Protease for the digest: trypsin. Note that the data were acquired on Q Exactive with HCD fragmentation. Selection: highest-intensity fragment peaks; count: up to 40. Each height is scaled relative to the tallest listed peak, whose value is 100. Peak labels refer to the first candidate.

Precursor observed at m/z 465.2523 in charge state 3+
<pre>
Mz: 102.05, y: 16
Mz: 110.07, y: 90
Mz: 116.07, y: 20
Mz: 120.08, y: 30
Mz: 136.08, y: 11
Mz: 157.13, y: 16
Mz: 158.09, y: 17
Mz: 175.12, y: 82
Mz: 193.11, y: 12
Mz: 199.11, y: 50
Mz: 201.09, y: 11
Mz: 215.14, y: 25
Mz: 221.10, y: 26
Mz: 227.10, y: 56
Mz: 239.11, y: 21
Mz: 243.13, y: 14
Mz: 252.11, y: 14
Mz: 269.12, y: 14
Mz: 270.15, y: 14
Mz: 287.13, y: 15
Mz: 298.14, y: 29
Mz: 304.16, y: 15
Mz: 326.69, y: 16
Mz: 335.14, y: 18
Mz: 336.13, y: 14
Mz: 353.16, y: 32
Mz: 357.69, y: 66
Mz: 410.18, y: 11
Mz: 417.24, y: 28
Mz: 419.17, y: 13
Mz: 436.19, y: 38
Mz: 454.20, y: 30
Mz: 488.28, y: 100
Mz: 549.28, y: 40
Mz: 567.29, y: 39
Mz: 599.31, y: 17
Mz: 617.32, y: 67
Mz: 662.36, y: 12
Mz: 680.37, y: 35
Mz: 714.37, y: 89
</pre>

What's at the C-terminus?
R, arginine.

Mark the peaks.
175.12 y1, 304.16 y2, 417.24 y3, 488.28 y4, 617.32 y5, 714.37 y6, 357.69 y6^2, 353.16 b3, 454.20 b4, 567.29 b5, 680.37 b6, 158.09 y1-NH3, 287.13 y2-NH3, 599.31 y5-H2O, 335.14 b3-H2O, 336.13 b3-NH3, 436.19 b4-H2O, 549.28 b5-H2O, 662.36 b6-H2O, 199.11 internal-PE-CO, 201.09 internal-EA, 215.14 internal-TL, 221.10 internal-HT-H2O, 227.10 internal-PE, 239.11 internal-HT, 243.13 internal-LE, 252.11 internal-NH, 298.14 internal-PEA, 102.05 immonium E, 110.07 immonium H

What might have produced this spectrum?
{"TNHTLLPEALER": "secure"}